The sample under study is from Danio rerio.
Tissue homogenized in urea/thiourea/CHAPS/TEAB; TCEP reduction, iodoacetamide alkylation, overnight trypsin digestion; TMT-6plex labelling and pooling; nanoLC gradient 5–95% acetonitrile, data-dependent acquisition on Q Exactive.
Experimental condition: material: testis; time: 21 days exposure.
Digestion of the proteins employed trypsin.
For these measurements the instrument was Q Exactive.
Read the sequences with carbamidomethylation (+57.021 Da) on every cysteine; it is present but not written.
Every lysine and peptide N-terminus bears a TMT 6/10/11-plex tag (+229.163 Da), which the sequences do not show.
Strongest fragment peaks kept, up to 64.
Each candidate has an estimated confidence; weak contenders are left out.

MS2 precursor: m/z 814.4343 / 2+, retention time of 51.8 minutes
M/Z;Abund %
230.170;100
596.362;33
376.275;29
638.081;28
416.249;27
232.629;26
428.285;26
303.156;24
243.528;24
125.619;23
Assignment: WSSVVEDYGK
Conf.: 90%
Monoisotopic mass: 1626.8659 Da; Error: -7.3 ppm; Intensity explained: 55%
Peak identities: cleaved tag (230.170) | y1 (376.275) | b1 (416.249) | y3 (596.362)